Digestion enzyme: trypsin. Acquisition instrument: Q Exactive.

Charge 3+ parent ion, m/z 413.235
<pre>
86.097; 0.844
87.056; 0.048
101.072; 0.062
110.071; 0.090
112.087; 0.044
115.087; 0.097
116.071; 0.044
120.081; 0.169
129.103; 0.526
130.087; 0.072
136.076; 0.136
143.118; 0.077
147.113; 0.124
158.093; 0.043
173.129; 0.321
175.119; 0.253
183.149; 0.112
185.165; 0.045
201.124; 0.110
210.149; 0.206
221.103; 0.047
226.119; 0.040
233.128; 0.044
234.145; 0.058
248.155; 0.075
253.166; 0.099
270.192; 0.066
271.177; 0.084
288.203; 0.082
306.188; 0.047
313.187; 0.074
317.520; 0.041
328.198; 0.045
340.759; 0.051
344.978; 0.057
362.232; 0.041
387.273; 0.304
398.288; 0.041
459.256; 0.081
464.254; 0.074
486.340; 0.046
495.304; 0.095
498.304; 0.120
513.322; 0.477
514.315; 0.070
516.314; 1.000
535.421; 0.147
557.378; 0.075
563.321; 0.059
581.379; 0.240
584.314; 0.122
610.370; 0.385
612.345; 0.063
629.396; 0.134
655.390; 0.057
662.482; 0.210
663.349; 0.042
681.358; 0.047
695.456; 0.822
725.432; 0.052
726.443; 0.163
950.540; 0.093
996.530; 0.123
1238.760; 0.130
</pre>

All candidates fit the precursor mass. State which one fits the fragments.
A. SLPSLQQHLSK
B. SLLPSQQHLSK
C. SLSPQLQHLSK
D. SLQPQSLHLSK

C
Matched b and y ions stand at 4 for A, 4 for B, 6 for C and 3 for D.

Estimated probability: 99%
Marked peaks:
86.10	L/I immonium
129.10	y1-H2O
173.13	a2
147.11	y1
201.12	b2
950.54	y8
110.07	H immonium
130.09	y1-NH3
612.35	y5
101.07	Q immonium
234.15	y2
725.43	y6
317.52	y8+++
Further peaks fit a co-eluting peptide: LRKDPIEVLR, charge 3, m/z 413.59; its peaks: y1 175.12, b2 270.19, y2 288.20, y3 387.27, b3 398.29, y4 516.31, b5 610.37, y5 629.40